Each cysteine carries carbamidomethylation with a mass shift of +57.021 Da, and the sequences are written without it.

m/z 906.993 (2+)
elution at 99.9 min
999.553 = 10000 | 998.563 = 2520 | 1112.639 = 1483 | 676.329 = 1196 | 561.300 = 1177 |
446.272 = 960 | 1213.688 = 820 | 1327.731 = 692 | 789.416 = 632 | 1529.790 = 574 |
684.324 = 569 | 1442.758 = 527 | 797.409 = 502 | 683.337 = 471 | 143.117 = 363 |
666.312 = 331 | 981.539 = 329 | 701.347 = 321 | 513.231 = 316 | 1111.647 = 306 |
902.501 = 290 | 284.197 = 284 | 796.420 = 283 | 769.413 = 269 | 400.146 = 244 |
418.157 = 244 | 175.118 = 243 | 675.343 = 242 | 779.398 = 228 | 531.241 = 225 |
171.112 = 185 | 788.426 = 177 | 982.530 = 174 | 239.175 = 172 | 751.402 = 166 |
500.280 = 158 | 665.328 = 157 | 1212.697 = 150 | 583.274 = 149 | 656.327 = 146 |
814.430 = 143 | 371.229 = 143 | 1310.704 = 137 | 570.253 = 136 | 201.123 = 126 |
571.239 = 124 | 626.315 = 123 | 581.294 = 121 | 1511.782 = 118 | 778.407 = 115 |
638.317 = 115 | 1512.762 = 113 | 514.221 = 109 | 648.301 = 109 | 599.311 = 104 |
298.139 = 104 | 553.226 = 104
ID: GLLSDNTLPLLN[+0.9840]DSALR
Confidence in the match: 98%
Modifications: deamidation on N12
Monoisotopic mass: 1811.9629 Da
Share of listed intensity explained: 77%
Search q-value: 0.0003
From protein: SAM domain-containing protein (KIW84_052208, A0A9D4WM32)
Protein positions: 221-237
Order not shown by the fragments: G1-L2, S14-L16
Peak assignments: 175.118 y1; 446.272 y4; 561.300 y5; 676.329 y6; 789.416 y7; 902.501 y8; 999.553 y9; 500.280 y9^2; 1112.639 y10; 1213.688 y11; 1327.731 y12; 1442.758 y13; 1529.790 y14; 171.112 b2; 284.197 b3; 371.229 b4; 701.347 b7; 814.430 b8; 981.539 y9-H2O; 982.530 y9-NH3; 1310.704 y12-NH3; 1511.782 y14-H2O; 1512.762 y14-NH3; 583.274 b6-NH3; 683.337 b7-H2O; 684.324 b7-NH3; 796.420 b8-H2O; 797.409 b8-NH3; 143.117 a2; 201.123 internal LS; 418.157 internal SDNT

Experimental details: The sample analysed here came from Lathyrus oleraceus. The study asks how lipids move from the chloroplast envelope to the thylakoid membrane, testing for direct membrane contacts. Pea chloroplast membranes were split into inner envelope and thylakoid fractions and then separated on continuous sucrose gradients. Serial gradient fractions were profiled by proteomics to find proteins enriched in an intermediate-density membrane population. Experimental condition: material: chloroplast membrane fraction; extract: sucrose gradient membrane fraction, in-gel tryptic digest. Enzyme: trypsin. Source instrument: Orbitrap Eclipse.